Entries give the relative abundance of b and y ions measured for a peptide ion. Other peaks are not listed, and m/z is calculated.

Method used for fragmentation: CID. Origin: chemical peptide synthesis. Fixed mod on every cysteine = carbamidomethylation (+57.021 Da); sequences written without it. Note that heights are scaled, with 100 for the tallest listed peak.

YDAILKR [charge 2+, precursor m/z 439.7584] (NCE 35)
300.713,100.0 "y5++"
416.298,75.7 "y3+"
600.419,69.9 "y5+"
279.098,40.8 "b2+"
529.382,34.8 "y4+"
350.135,34.1 "b3+"
358.227,26.9 "y6++"
715.446,19.4 "y6+"
303.214,13.2 "y2+"
175.119,11.8 "y1+"
463.219,7.3 "b4+"
576.303,2.8 "b5+"
265.195,2.6 "y4++"
704.398,1.2 "b6+"

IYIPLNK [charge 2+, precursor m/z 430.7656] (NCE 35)
584.377,100.0 "y5+"
277.155,60.4 "b2+"
471.293,59.7 "y4+"
390.239,20.5 "b3+"
747.440,10.4 "y6+"
374.224,1.3 "y6++"
374.240,1.3 "y3+"
292.692,1.2 "y5++"
714.419,0.8 "b6+"
600.376,0.4 "b5+"
261.156,0.4 "y2+"
487.292,0.4 "b4+"
147.113,0.3 "y1+"

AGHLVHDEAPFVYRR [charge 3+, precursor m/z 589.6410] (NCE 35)
819.929,100.0 "y13++"
694.857,72.1 "y11++"
751.399,29.7 "y12++"
454.759,26.3 "y7++"
645.323,25.5 "y10++"
519.280,20.8 "y8++"
478.277,10.0 "b5+"
266.125,9.8 "b3+"
379.209,7.5 "b4+"
576.793,6.9 "y9++"
859.406,6.9 "b8+"
796.902,6.3 "b14++"
419.240,5.2 "y6++"
730.363,5.2 "b7+"
514.251,3.6 "b10++"
615.336,2.5 "b6+"
465.725,2.1 "b9++"
175.119,2.1 "y1+"
637.320,2.0 "b12++"
930.443,2.0 "b9+"
430.206,1.9 "b8++"
494.283,1.6 "y3+"
908.510,1.4 "y7+"
837.473,1.2 "y6+"
365.685,1.0 "b7++"
740.420,0.9 "y5+"
308.172,0.9 "b6++"
1037.553,0.8 "y8+"
848.439,0.8 "y14++"
297.180,0.5 "y4++"
1152.580,0.3 "y9+"
331.220,0.3 "y2+"
593.352,0.2 "y4+"
1273.632,0.2 "b12+"
1174.564,0.1 "b11+"

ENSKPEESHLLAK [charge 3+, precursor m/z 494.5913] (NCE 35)
512.277,100.0 "y9++"
334.708,96.6 "y6++"
668.331,41.0 "b12++"
668.409,41.0 "y6+"
463.751,29.2 "y8++"
444.318,29.1 "y4+"
576.270,29.1 "b10++"
576.325,29.1 "y10++"
399.229,27.1 "y7++"
632.812,23.4 "b11++"
581.377,18.8 "y5+"
459.220,16.3 "b4+"
797.452,15.9 "y7+"
331.125,12.4 "b3+"
331.234,12.4 "y3+"
291.192,10.3 "y5++"
676.862,10.1 "y12++"
407.682,8.4 "b7++"
244.093,6.4 "b2+"
814.358,6.0 "b7+"
147.113,5.1 "y1+"
218.150,5.0 "y2+"
685.315,5.0 "b6+"
1023.547,3.7 "y9+"
519.728,3.3 "b9++"
166.121,2.0 "y3++"
556.273,1.7 "b5+"
343.161,1.5 "b6++"
230.114,1.5 "b4++"
926.494,0.6 "y8+"
901.390,0.2 "b8+"

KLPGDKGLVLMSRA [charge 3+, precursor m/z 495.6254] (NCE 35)
622.345,100.0 "y12++"
678.887,19.8 "y13++"
577.313,7.2 "y5+"
464.229,4.7 "y4+"
242.186,3.7 "b2+"
676.381,2.4 "y6+"
454.782,2.2 "b9++"
333.188,1.6 "y3+"
511.287,1.5 "b5+"
511.324,1.5 "b10++"
846.487,1.3 "y8+"
573.819,1.1 "y11++"
405.248,1.0 "b8++"
639.382,1.0 "b6+"
487.794,1.0 "y9++"
789.465,0.4 "y7+"
576.844,0.3 "b11++"
289.160,0.3 "y5++"
338.694,0.3 "y6++"
809.488,0.3 "b8+"
545.308,0.2 "y10++"
396.261,0.2 "b4+"
246.156,0.2 "y2+"
974.582,0.2 "y9+"
339.239,0.2 "b3+"
620.360,0.2 "b12++"
320.195,0.2 "b6++"
908.556,0.2 "b9+"
696.404,0.1 "b7+"
698.411,0.1 "b13++"
395.236,0.1 "y7++"
232.618,0.1 "y4++"
1021.640,0.1 "b10+"
1146.630,0.1 "y11+"
1089.609,0.1 "y10+"
167.098,0.1 "y3++"
170.123,0.1 "b3++"
256.147,0.1 "b5++"

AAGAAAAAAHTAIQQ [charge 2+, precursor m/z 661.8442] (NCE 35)
1048.553,100.0 "b13+"
1176.612,36.9 "b14+"
935.469,35.8 "b12+"
588.810,23.3 "b14++"
275.135,19.6 "y2+"
388.219,10.2 "y3+"
524.780,9.6 "b13++"
839.437,9.5 "y8+"
768.400,8.8 "y7+"
555.289,7.2 "b8+"
910.474,6.9 "y9+"
484.251,6.8 "b7+"
413.214,5.2 "b6+"
697.363,5.2 "y6+"
626.326,5.1 "b9+"
763.385,4.7 "b10+"
981.511,4.5 "y10+"
468.238,3.5 "b12++"
864.432,3.3 "b11+"
560.304,3.1 "y5+"
1052.548,2.4 "y11+"
342.177,2.3 "b5+"
459.256,2.2 "y4+"
271.140,1.2 "b4+"
590.807,0.5 "y13++"
432.720,0.4 "b11++"
382.196,0.2 "b10++"
200.103,0.2 "b3+"
526.778,0.2 "y11++"
562.296,0.2 "y12++"
1180.607,0.1 "y13+"
491.259,0.1 "y10++"

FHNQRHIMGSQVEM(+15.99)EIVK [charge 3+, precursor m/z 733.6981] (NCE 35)
957.980,100.0 "y16++"
920.914,49.0 "b15++"
718.354,43.2 "b12++"
977.457,37.1 "b16++"
467.244,35.3 "b7++"
1026.991,31.1 "b17++"
690.349,28.0 "y12++"
532.764,27.4 "b8++"
285.135,26.1 "b2+"
561.275,23.4 "b9++"
1135.566,20.7 "y10+"
991.513,20.5 "y8+"
764.386,18.2 "y6+"
668.820,17.9 "b11++"
1266.607,16.6 "y11+"
820.396,14.8 "b6+"
863.454,14.5 "y7+"
900.958,13.7 "y15++"
633.807,13.3 "y11++"
527.236,13.2 "b4+"
410.702,12.0 "b6++"
635.343,11.8 "y5+"
782.875,11.7 "b13++"
1078.545,11.7 "y9+"
496.260,11.4 "y8++"
683.337,11.1 "b5+"
856.393,11.0 "b14++"
568.287,10.6 "y10++"
488.308,10.3 "y4+"
933.480,9.9 "b7+"
246.181,8.8 "y2+"
604.791,8.6 "b10++"
359.265,8.3 "y3+"
758.879,6.6 "y13++"
399.178,6.3 "b3+"
432.231,4.7 "y7++"
1064.521,4.0 "b8+"
1121.542,3.4 "b9+"
382.697,2.8 "y6++"
1208.574,2.6 "b10+"
1379.691,2.3 "y12+"
318.175,2.1 "y5++"
342.172,2.0 "b5++"
1336.633,0.9 "b11+"
1564.744,0.6 "b13+"
264.122,0.3 "b4++"

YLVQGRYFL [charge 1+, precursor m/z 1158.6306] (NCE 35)
717.404,100.0 "b6+"
1027.536,74.4 "b8+"
880.468,32.4 "b7+"
655.356,21.4 "y5+"
882.483,17.3 "y7+"
783.415,13.2 "y6+"
598.335,10.2 "y4+"
504.282,6.6 "b4+"
376.223,6.4 "b3+"
442.234,5.3 "y3+"
561.303,4.4 "b5+"
995.567,3.4 "y8+"